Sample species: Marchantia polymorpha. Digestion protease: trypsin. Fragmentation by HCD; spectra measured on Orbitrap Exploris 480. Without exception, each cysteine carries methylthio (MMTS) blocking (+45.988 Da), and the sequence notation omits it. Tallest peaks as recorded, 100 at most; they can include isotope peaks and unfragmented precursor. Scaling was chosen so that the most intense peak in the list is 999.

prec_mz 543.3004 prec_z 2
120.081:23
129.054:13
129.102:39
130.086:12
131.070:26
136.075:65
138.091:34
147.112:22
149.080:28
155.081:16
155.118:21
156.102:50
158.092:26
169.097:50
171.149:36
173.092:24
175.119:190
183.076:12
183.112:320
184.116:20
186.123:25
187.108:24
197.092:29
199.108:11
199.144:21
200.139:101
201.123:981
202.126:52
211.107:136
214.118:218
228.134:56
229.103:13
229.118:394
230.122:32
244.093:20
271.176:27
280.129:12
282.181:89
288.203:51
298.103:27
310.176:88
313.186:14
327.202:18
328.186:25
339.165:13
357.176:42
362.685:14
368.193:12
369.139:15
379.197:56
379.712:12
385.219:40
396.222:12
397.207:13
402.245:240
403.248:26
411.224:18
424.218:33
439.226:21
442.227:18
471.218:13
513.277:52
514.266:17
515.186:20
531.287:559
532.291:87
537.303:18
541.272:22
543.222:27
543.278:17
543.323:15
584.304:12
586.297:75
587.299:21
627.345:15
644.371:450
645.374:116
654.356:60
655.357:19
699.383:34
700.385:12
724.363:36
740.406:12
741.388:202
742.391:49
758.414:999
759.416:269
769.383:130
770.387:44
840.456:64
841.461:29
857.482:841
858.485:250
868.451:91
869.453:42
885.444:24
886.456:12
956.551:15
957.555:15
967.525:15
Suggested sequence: EVVNIENLR [0.99]
Elemental formula: C46H80N14O16
Mass error: -1.3 ppm
Matched intensity: 79%
Backbone bonds with an ion: 8 of 8
From protein: Protein CHUP1, chloroplastic (AXG93_1593s1130, A0A176WMQ7)
Stretches of unproven order: none
Ions assigned: y1-NH3 (158.09) | VV-CO internal (171.15) | y1 (175.12) | VN-CO internal (186.12) | VV internal (199.14) | NI-CO internal (200.14) | a2 (201.12) | a2 isotope (202.13) | b2-H2O (211.11) | VN internal (214.12) | NI internal (228.13) | b2 (229.12) | b2 isotope (230.12) | EN internal (244.09) | y2-NH3 (271.18) | y2 (288.20) | b3-H2O (310.18) | VVN internal (313.19) | VNI internal (327.20) | b3 (328.19) | NIE-H2O internal (339.17) | NIE internal (357.18) | y6++ (379.71) | y3-NH3 (385.22) | y3 (402.25) | y3 isotope (403.25) | b4-H2O (424.22) | b4 (442.23) | NIEN internal (471.22) | y4-H2O (513.28) | y4-NH3 (514.27) | y4 (531.29) | y4 isotope (532.29) | b5-H2O (537.30) | y5-NH3 (627.35) | y5 (644.37) | y5 isotope (645.37) | y6-H2O (740.41) | y6-NH3 (741.39) | y6-NH3 isotope (742.39) | y6 (758.41) | y6 isotope (759.42) | y7-NH3 (840.46) | y7-NH3 isotope (841.46) | y7 (857.48) | y7 isotope (858.49) | y8 (956.55) | y8 isotope (957.56)
Looks chimeric with: EADAIFYTR, 2+, precursor 543.26. Ions: y3 (439.23) | y4 (586.30) | y5 (699.38) | y7 (885.44)